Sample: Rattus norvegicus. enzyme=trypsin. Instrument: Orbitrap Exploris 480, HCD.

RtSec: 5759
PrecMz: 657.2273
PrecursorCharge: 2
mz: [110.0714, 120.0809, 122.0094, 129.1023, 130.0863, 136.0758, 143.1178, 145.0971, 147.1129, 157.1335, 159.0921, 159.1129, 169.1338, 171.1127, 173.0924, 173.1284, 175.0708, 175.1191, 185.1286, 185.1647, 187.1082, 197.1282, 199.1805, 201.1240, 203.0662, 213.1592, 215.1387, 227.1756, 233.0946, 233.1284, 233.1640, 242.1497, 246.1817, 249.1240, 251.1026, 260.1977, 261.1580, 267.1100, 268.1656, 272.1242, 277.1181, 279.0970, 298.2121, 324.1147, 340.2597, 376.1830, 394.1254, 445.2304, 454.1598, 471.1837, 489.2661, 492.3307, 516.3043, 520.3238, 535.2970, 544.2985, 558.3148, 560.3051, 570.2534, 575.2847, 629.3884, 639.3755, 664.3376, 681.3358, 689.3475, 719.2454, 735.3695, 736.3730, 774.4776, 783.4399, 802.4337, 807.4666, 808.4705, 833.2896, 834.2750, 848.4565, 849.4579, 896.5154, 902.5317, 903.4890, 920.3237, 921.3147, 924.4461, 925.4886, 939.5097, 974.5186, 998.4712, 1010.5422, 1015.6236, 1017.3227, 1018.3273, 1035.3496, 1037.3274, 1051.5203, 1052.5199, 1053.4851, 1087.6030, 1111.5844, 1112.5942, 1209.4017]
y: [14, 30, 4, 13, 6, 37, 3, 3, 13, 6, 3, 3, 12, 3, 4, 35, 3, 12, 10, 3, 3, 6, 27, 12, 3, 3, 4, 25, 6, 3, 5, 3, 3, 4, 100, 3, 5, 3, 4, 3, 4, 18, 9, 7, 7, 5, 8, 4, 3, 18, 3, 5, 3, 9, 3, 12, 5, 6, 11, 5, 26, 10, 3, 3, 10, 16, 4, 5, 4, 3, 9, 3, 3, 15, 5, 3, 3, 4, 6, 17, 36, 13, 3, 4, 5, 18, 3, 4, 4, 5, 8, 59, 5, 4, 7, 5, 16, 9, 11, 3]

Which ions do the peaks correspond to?
175.1191: y1 +R; 324.1147: y2 +C(mmts); 471.1837: y3 +F; 570.2534: y4 +V; 719.2454: y5 +C(mmts); 833.2896: y6 +N; 920.3237: y7 +S; 1035.3496: y8 +D; 279.0970: b2 +DY; 394.1254: b3 +D; 454.1598: y3-NH3; 1018.3273: y8-NH3; 251.1026: a2; 120.0809: Imm-F; 136.0758: Imm-Y

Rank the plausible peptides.
1. DYDSNC(mmts)VFC(mmts)R (99%)

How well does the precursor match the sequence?
A theoretical m/z of 657.2245 puts the error at +4.2 ppm.

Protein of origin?
Adenosine 5'-monophosphoramidase HINT3 (Hint3, Q8K3P7), residues 36 to 45.

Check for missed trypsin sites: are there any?
No missed sites.